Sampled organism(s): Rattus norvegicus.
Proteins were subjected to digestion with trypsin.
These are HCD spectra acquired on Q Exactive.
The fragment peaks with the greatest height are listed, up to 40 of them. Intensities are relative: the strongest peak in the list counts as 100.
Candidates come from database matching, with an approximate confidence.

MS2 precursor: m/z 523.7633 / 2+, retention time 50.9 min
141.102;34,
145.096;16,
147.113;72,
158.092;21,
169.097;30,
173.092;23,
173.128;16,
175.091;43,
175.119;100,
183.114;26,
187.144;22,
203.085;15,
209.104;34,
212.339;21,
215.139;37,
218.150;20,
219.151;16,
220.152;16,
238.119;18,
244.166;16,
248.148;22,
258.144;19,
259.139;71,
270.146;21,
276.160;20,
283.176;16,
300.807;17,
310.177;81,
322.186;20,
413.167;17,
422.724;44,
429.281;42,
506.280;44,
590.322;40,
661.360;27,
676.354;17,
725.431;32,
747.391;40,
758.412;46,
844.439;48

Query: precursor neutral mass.
Mass (neutral) 1045.512 Da, computed as (m/z − 1.00728) × 2.

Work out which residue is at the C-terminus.
Lysine, symbol K.

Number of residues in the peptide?
10 residues in total.

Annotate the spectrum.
{"147.113": "y1 +K", "218.150": "y2 +A", "676.354": "y6", "747.391": "y7 +A", "844.439": "y8 +P", "422.724": "y8(2+)", "203.085": "b2 +MA", "175.091": "a2", "413.167": "internal-PAED"}

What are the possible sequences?
MAPAEDITAK
Est. probability: 99%

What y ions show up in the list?
y1, y2, y6, y7 and y8.